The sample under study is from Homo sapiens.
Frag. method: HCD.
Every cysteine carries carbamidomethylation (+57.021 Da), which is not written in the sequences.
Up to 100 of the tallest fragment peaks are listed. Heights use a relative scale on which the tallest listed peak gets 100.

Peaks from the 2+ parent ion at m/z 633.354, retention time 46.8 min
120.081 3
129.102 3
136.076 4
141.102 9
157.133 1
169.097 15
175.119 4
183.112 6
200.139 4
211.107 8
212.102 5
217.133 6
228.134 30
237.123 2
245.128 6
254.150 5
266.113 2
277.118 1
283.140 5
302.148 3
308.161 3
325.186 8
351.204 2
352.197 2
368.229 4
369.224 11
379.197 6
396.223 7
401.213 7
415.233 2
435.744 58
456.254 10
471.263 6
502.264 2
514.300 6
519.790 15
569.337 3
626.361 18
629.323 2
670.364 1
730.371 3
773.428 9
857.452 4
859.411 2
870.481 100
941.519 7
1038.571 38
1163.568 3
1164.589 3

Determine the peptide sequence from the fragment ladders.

For the precursor at m/z 633.354 in charge state 2+, the neutral mass is 1264.693 Da.

With water plus a proton (19.018) as the starting point, the y ladder from the C-terminus reads:
y1 175.119: +156.101 = R
y3 369.224: +194.105 = tentatively P + P
y4 456.254: +87.030 = S
y5 569.337: +113.083 = L/I
y6 626.361: +57.024 = G
y7 773.428: +147.067 = F
y8 870.481: +97.053 = P
y9 941.519: +71.038 = A
y10 1038.571: +97.052 = P
Delta (MH+ - last y): 227.13 = a gap that fits A + R, or L/I + N, or Q + V (order open)

Starting from a proton (1.007), the b series reads from the N-terminus:
b2 228.134: +227.127 = a gap that fits A + R, or L/I + N, or Q + V (order open)
b3 325.186: +97.052 = P
b4 396.223: +71.037 = A

The steps fix {227.127}PAPFGLS{194.105}R, where a mass stands for residues that they leave open. Leu and Ile weigh the same, so both are written L.

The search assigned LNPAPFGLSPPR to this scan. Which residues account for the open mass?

Gap 227.127 -> LN (227.127)
Gap 194.105 -> PP (194.106)
The peptide's calculated mass is 1264.693 Da.

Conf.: 0.99
Matched peaks: 175.119 y1, 369.224 y3, 456.254 y4, 569.337 y5, 626.361 y6, 773.428 y7, 870.481 y8, 435.744 y8 2+, 941.519 y9, 471.263 y9 2+, 1038.571 y10, 519.790 y10 2+, 228.134 b2, 325.186 b3, 396.223 b4, 352.197 y3-NH3, 211.107 b2-NH3, 308.161 b3-NH3, 379.197 b4-NH3, 200.139 a2, 368.229 a4, 141.102 internal PA-CO, 169.097 internal PA, 212.102 internal NP, 217.133 internal PF-CO, 245.128 internal PF, 283.140 internal NPA, 302.148 internal PFG, 415.233 internal PFGL, 502.264 internal PFGLS, 120.081 F immonium